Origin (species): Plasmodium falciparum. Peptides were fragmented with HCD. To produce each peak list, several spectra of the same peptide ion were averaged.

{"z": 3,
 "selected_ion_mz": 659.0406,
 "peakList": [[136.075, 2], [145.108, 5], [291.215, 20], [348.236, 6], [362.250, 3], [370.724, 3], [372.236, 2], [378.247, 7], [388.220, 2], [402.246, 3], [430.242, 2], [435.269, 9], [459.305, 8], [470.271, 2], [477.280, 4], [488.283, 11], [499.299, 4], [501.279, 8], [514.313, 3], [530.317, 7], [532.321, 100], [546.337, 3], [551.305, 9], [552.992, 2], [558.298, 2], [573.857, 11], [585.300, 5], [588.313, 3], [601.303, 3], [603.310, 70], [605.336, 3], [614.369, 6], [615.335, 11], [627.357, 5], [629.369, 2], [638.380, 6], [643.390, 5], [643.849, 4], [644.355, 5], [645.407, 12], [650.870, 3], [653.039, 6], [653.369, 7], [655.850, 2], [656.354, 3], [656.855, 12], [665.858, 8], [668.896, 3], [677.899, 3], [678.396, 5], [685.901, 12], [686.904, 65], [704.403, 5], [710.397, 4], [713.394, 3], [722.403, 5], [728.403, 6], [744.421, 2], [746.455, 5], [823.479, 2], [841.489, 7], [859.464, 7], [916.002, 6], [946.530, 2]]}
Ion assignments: whole tag 145.108; y(1) 291.215; y(2) 378.247; int(EK(+144.10)) 402.246; y(3) 435.269; b(3)-H2O 470.271; b(3) 488.283; int(PEK(+144.10)) 499.299; y(4)-H2O 514.313; y(4) 532.321; b(7)^2+ 551.305; y(8)^2+ 573.857; b(4)-H2O 585.300; b(4) 603.310; b(8)^2+ 615.335; int(PEK(+144.10)Q) 627.357; y(9)-H2O^2+ 629.369; y(9)^2+ 638.380; y(5) 645.407; p-H2O^3+ 653.039; p-NH3^3+ 653.369; b(9)-H2O^2+ 656.855; b(9)^2+ 665.858; y(10)-H2O^2+ 677.899; y(10)-NH3^2+ 678.396; y(10)^2+ 686.904; b(10)-H2O^2+ 713.394; b(10)^2+ 722.403; int(PEK(+144.10)QT) 728.403; y(11)^2+ 744.421; y(6) 746.455; int(PEK(+144.10)QTL) 841.489; y(13)^2+ 859.464
Peptide matches:
1) (+144.10)-LTEDPEK(+144.10)QTLPGSK(+144.10) (confidence 0.99)
Modifications: an iTRAQ 4-plex tag on the N-terminus, an iTRAQ 4-plex tag on K7 and an iTRAQ 4-plex tag on K14 | Chemical formula: C78[13C]9H147N20[15N]3O28 | Calculated monoisotopic mass: 1974.0999 Da | Explained intensity: 78%